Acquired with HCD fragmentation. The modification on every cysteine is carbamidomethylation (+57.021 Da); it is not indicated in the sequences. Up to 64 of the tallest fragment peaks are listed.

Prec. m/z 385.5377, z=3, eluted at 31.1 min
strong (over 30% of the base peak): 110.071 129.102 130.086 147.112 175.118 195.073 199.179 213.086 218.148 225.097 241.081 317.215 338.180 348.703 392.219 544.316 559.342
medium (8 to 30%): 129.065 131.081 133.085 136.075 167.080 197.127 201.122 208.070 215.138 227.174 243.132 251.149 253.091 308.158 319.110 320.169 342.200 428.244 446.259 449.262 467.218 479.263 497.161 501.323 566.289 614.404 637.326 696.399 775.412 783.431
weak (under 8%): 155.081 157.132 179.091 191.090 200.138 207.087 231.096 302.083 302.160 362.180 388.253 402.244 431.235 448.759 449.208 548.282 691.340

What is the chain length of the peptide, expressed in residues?
10 residues in total.

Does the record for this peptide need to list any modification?
None.

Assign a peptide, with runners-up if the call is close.
* EELSHLEVAK (confidence 99%)

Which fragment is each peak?
147.112 is y1 | 218.148 is y2 | 317.215 is y3 | 446.259 is y4 | 559.342 is y5 | 696.399 is y6 | 348.703 is y6++ | 783.431 is y7 | 392.219 is y7++ | 448.759 is y8++ | 129.102 is y1-H2O | 130.086 is y1-NH3 | 200.138 is y2-H2O | 201.122 is y2-NH3 | 428.244 is y4-H2O | 241.081 is b2-H2O | 691.340 is b6-H2O | 231.096 is a2 | 207.087 is int. SH-H2O | 215.138 is int. EL-CO | 225.097 is int. SH | 243.132 is int. EL | 251.149 is int. HL | 320.169 is int. LSH-H2O | 338.180 is int. LSH | 342.200 is int. LEV | 467.218 is int. ELSH | 110.071 is Imm-H

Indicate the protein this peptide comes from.
Retrotransposon-derived protein PEG10 (PEG10, Q86TG7), residues 216 to 225.

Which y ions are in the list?
y1, y2, y3, y4, y5, y6, y7 and y8.